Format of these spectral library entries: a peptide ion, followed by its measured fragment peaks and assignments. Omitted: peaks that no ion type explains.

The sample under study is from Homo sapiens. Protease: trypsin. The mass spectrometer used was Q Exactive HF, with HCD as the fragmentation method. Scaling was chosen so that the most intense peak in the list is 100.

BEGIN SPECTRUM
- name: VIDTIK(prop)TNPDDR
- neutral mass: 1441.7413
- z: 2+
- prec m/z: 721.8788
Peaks
175.120 : 38 = y1
185.166 : 59 = a2
213.160 : 29 = b2
215.139 : 4 = internal-TI
217.082 : 10 = internal-DT
290.147 : 32 = y2
298.215 : 5 = internal-IK(prop)
312.154 : 11 = internal-IDT-18
328.188 : 15 = b3
330.168 : 9 = internal-IDT
399.263 : 5 = internal-TIK(prop)
411.225 : 19 = b4-18
429.235 : 23 = b4
451.225 : 5 = y7^2
485.204 : 5 = y4-17
502.226 : 23 = y4
524.311 : 4 = b5-18
616.270 : 25 = y5
712.869 : 14 = p-18^2
717.318 : 65 = y6
883.433 : 6 = y7-18
901.440 : 100 = y7
1014.526 : 26 = y8
1115.574 : 22 = y9
1212.585 : 9 = y10-18
1230.599 : 63 = y10
END SPECTRUM
Certainty: 90%

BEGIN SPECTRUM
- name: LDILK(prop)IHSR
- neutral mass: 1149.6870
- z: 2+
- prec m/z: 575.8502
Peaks
86.097 : 100 = imm(L/I)
175.119 : 13 = y1
201.124 : 16 = a2
229.119 : 25 = b2
262.152 : 20 = y2
298.213 : 7 = internal-LK(prop)
342.203 : 21 = b3
348.712 : 6 = y5^2
399.210 : 33 = y3
405.253 : 18 = y6^2
411.299 : 8 = internal-ILK(prop)
461.795 : 13 = y7^2
512.295 : 45 = y4
519.312 : 6 = y8^2
526.323 : 8 = internal-DILK(prop)
639.409 : 5 = b5
696.415 : 67 = y5
809.501 : 52 = y6
922.586 : 19 = y7
1037.611 : 14 = y8
END SPECTRUM
Certainty: 90%

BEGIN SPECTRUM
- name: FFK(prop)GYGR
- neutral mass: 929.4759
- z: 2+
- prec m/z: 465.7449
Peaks
112.087 : 2 = imm(R-17)
120.081 : 100 = imm(F)
158.093 : 2 = y1-17
175.120 : 8 = y1
215.115 : 4 = y2-17
232.142 : 4 = y2
242.151 : 2 = internal-K(prop)G
267.149 : 35 = a2
295.146 : 3 = b2
318.677 : 9 = y5^2
332.198 : 4 = internal-FK(prop)
389.216 : 2 = internal-FK(prop)G
392.211 : 9 = y6^2
395.204 : 5 = y3
405.214 : 3 = internal-K(prop)GY
452.226 : 60 = y4
479.265 : 5 = b3
619.322 : 2 = y5-17
636.347 : 58 = y5
783.417 : 16 = y6
END SPECTRUM
Certainty: 90%

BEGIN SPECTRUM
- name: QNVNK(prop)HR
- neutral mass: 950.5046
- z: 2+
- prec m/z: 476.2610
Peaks
72.082 : 50 = imm(V)
84.045 : 35 = imm(Q-17)
101.072 : 60 = a1
112.088 : 16 = imm(R-17)
158.093 : 13 = y1-17
175.120 : 100 = y1
225.100 : 18 = b2-18
226.083 : 17 = b2-17
243.110 : 13 = b2
312.180 : 37 = y2
467.256 : 98 = p-18^2
467.751 : 97 = p-17^2
496.298 : 25 = y3
610.348 : 62 = y4
709.411 : 40 = y5
END SPECTRUM
Certainty: 90%

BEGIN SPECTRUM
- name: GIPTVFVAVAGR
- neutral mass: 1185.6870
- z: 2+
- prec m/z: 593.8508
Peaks
86.097 : 95 = imm(L/I)
120.081 : 25 = imm(F)
143.118 : 53 = a2
171.114 : 42 = b2
175.119 : 40 = y1
181.097 : 38 = internal-PT-18
199.108 : 54 = internal-PT
201.125 : 13 = internal-TV
280.166 : 28 = internal-PTV-18
298.177 : 20 = internal-PTV
303.179 : 15 = y3
417.251 : 18 = internal-VFVA
445.244 : 15 = internal-PTVF
473.287 : 67 = y5
508.799 : 60 = y10^2
572.354 : 57 = y6
719.423 : 100 = y7
818.487 : 69 = y8
919.535 : 39 = y9
1016.587 : 39 = y10
END SPECTRUM
Certainty: 99%